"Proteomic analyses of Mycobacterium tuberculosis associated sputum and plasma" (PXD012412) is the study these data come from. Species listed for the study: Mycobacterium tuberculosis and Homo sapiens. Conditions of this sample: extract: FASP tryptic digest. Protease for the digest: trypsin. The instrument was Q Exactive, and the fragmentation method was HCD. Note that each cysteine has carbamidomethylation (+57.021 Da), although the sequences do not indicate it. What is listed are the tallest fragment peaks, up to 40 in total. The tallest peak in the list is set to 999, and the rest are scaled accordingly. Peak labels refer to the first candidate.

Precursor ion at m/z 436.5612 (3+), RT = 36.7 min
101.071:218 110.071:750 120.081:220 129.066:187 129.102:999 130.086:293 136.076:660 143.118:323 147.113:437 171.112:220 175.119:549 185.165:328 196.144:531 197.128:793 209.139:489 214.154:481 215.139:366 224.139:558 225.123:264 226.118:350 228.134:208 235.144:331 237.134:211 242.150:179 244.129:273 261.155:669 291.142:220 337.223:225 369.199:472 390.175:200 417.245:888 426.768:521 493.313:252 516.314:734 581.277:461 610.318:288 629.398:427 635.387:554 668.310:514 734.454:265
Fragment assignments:
| m/z | ion |
|---|---|
| 101.071 | immonium Q |
| 110.071 | immonium H |
| 175.119 | y1 |
| 215.139 | a2 |
| 225.123 | b2-H2O |
| 291.142 | y5^2 |
| 369.199 | y3 |
| 390.175 | y7-NH3^2 |
| 581.277 | y5 |
| 668.310 | y6 |
Ranking:
  ELGLVQSPDGHR	fair
Observed mass: 1306.662 Da